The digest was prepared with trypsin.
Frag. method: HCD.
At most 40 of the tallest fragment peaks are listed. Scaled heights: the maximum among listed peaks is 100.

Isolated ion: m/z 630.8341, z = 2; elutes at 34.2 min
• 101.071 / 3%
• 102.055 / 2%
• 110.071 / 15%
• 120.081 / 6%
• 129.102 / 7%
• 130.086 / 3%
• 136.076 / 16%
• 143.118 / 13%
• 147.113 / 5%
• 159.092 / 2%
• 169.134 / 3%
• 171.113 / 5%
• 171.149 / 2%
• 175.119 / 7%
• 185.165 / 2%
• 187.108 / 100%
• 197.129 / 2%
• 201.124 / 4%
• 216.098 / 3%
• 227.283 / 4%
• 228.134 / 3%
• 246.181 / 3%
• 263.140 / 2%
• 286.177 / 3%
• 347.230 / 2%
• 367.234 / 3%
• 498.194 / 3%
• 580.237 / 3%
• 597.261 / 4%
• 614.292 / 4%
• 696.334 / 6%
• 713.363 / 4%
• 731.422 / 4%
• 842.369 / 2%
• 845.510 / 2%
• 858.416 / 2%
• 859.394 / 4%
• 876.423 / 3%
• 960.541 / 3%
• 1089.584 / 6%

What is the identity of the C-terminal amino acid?
The residue is alanine (A).

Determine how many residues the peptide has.
12 residues long.

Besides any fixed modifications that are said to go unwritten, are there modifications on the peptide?
Nope.

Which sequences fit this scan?
- VQNTNGVYVVPA 0.99

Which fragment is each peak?
187.108 y2 | 286.177 y3 | 228.134 b2 | 614.292 b6 | 713.363 b7 | 876.423 b8 | 367.234 y4-H2O | 597.261 b6-NH3 | 696.334 b7-NH3 | 858.416 b8-H2O | 859.394 b8-NH3 | 169.134 int. VP-CO | 197.129 int. VP | 216.098 int. NT | 263.140 int. VY | 101.071 imm(Q) | 136.076 imm(Y)

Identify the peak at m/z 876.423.
Ion: b8. m/z: 876.423. Corresponds to the first 8 residues (VQNTNGVY), charge 1+.

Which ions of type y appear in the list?
y2 and y3.

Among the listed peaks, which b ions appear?
b2, b6, b7 and b8.